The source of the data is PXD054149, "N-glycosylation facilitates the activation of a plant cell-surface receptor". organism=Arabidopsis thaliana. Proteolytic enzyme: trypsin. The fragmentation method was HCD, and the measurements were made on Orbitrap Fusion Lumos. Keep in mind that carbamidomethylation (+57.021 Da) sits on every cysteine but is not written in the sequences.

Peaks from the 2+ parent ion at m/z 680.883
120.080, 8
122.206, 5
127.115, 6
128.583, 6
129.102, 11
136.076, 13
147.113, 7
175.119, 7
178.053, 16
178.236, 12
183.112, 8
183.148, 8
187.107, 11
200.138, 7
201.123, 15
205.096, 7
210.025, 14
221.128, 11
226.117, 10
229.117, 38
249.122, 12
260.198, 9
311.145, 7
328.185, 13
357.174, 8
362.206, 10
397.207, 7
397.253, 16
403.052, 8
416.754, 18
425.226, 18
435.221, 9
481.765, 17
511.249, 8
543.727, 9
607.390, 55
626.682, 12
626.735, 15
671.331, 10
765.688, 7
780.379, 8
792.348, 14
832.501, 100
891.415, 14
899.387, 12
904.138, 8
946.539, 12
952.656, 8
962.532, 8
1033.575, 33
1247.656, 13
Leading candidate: IDVSNPQPIHLK (0.99)
Modified residues: none
Theoretical neutral mass: 1359.7510 Da
Explained intensity: 53%
Bond coverage: 9 of 11
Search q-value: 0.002
Interpreted peaks: y1 (147.113), y2 (260.198), y3 (397.253), y5 (607.390), y7 (832.501), y7++ (416.754), y8 (946.539), y9 (1033.575), y11 (1247.656), b2 (229.117), b3 (328.185), y1-H2O (129.102), b4-H2O (397.207), b5-H2O (511.249), a2 (201.123), internal VS (187.107), internal PQ (226.117)